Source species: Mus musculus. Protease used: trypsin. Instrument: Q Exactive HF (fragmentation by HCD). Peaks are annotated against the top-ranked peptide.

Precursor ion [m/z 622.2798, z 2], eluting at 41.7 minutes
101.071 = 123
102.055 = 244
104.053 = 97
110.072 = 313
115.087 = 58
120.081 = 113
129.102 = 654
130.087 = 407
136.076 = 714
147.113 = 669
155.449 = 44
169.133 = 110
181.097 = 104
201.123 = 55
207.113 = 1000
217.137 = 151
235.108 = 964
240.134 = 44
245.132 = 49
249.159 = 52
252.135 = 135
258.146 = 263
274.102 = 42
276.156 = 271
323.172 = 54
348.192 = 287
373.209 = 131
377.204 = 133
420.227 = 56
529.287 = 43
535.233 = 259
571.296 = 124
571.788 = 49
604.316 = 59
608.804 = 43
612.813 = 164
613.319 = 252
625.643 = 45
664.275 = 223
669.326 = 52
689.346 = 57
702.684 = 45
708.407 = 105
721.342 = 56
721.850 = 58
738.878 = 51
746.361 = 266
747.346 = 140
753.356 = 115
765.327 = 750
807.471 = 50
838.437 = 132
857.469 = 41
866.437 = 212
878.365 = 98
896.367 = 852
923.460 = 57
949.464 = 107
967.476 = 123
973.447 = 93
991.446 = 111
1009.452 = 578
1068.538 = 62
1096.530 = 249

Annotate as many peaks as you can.
a2 at 207.113 | b2 at 235.108 | y8 at 896.367 | y7 at 765.327 | immonium Y at 136.076 | y1 at 147.113 | y1-18 at 129.102 | y9 at 1009.452 | y1-17 at 130.087 | b3 at 348.192 | y2 at 276.156 | y2-18 at 258.146 | y5 at 535.233 | immonium E at 102.055 | y6 at 664.275 | int(LM-28) at 217.137 | y9-18 at 991.446 | y8-18 at 878.365 | immonium M at 104.053 | int(LM) at 245.132 | int(EGS) at 274.102

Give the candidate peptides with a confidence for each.
AYLMTEGSDEK
Assignment confidence: 0.99
Close rivals: nothing close

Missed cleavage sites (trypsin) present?
None were missed.

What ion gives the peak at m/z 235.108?
You are looking at b2 at m/z 235.108, which corresponds to the first 2 residues (AY), charge 1+.

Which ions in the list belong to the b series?
b2 and b3.